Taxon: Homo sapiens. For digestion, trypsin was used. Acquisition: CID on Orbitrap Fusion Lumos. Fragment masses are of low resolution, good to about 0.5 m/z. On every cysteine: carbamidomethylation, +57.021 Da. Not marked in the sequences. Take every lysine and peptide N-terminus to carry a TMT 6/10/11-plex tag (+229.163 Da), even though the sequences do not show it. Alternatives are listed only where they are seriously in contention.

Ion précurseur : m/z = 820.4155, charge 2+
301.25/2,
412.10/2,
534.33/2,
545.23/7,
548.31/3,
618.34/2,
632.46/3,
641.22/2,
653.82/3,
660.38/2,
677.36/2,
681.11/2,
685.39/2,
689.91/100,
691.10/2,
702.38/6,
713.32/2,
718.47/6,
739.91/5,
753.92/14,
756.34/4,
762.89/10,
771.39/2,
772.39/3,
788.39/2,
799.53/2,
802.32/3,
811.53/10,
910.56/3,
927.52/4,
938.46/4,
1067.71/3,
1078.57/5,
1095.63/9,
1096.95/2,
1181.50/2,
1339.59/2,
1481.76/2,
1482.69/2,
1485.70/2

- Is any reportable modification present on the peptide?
  No reportable modification.

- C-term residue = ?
  Aspartate (D).

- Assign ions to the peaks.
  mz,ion
545.23,y_6
713.32,y_8 +PA
938.46,y_10 +PQ
1181.50,y_12 +SR
1339.59,y_14 +SA
301.25,b_1 +A
702.38,b_5
799.53,b_6 +P
927.52,b_7 +Q
1095.63,b_9 +PA
632.46,b_11++ +PA
689.91,b_12++ +D
718.47,b_13++ +G
753.92,b_14++ +A
685.39,b_5-NH3
910.56,b_7-NH3
1078.57,b_9-NH3
771.39,a_6
1067.71,a_9
811.53,parent-H2O++

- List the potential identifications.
  ASASRPQPAPADGAD, confident, 99%

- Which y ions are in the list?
  y6, y8, y10, y12 and y14.

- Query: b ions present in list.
  b1, b5, b6, b7, b9, b11, b12, b13 and b14.

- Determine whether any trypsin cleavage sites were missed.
  Zero missed sites.

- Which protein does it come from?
  Breakpoint cluster region protein (BCR, P11274), residues 92 to 106.